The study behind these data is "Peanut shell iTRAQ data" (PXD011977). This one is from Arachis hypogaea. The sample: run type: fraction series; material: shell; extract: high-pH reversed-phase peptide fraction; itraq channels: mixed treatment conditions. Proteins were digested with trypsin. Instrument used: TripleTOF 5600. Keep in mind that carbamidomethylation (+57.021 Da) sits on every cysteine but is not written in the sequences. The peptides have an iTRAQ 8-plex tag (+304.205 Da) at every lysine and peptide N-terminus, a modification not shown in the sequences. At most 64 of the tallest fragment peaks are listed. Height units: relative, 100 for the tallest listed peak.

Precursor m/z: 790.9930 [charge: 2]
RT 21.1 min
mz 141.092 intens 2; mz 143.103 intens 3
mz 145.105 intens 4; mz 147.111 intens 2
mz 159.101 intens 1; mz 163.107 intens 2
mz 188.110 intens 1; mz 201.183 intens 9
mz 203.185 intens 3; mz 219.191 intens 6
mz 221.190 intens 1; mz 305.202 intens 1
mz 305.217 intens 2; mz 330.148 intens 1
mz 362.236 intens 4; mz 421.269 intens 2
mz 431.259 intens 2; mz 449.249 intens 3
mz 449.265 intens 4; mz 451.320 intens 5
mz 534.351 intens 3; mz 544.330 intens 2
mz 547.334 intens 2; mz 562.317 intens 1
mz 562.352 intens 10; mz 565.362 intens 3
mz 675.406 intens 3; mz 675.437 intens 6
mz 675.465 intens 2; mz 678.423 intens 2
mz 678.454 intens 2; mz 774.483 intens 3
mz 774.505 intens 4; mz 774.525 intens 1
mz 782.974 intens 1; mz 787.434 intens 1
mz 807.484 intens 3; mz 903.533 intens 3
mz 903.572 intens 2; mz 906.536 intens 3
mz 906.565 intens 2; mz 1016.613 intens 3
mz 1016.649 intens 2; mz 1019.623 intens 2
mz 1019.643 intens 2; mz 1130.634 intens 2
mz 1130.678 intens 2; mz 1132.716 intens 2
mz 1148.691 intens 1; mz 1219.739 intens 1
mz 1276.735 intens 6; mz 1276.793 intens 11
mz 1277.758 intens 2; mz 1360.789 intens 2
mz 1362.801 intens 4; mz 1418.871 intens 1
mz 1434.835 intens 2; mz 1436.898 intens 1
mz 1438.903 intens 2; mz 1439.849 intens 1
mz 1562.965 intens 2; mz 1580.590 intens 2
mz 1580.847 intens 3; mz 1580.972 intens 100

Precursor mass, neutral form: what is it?
1579.971 Da, where the mass equals 2 times (m/z − 1.00728).

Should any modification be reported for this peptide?
None to report.

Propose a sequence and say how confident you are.
  GSIIVELNK, 99%

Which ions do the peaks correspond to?
362.24 b1 | 421.27 a2 | 431.26 b2-18 | 449.27 b2 | 451.32 y1 | 534.35 a3 | 544.33 b3-18 | 562.35 b3 | 565.36 y2 | 675.44 b4 | 678.45 y3 | 774.51 b5 | 807.48 y4 | 903.53 b6 | 906.57 y5 | 1016.61 b7 | 1019.64 y6 | 1130.68 b8 | 1132.72 y7 | 1219.74 y8

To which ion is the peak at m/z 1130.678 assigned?
The annotation at m/z 1130.678 is b8, which stands for the first 8 residues (GSIIVELN), charge 1+.

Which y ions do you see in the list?
y1, y2, y3, y4, y5, y6, y7 and y8.